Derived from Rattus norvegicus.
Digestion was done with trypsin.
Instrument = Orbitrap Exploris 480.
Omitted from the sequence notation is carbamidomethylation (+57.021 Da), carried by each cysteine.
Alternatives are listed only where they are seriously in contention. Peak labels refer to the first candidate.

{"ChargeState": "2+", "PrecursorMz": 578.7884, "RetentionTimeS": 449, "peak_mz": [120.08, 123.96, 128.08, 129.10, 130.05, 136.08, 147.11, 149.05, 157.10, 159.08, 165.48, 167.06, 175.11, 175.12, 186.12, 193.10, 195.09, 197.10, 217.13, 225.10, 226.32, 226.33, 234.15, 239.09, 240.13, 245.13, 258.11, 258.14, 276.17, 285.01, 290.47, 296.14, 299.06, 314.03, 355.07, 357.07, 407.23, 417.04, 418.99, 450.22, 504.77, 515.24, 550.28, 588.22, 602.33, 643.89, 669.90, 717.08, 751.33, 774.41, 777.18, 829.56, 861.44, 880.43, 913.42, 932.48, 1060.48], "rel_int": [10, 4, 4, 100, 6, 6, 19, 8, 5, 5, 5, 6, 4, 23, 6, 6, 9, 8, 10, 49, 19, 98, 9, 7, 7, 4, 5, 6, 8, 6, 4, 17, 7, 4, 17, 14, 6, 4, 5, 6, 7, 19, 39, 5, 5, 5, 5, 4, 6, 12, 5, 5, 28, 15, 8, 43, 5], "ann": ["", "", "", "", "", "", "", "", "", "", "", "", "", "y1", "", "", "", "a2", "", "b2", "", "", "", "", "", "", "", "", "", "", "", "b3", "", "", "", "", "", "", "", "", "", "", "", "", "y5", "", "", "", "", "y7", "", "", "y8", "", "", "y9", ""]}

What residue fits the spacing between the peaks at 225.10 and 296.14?
The gap comes to 71.04. The residue that fits is alanine (A), residue mass 71.04.

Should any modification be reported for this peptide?
Modifications to report: none.

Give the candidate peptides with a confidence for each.
SHASTATQTPR (0.99)